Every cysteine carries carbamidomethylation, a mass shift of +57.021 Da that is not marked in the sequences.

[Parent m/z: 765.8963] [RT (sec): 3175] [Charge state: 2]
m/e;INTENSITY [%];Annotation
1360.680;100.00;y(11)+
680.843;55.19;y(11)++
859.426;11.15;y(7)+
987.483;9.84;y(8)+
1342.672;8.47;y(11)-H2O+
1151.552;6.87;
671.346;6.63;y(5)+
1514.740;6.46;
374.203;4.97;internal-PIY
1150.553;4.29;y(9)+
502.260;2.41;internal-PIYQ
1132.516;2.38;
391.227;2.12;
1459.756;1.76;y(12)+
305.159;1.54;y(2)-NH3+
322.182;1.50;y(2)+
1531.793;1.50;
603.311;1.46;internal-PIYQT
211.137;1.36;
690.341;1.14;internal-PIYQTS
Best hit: AVPIYQTSSYVFR [99%]
Mods: none; Formula: C72H107N17O20; Error: -6.4 ppm; Intensity explained: 91%; Observed mass: 1529.778 Da; Order not shown by the fragments: P3-I4, T7-S8, S9-V11, F12-R13

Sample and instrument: Peptides were produced with trypsin as the protease.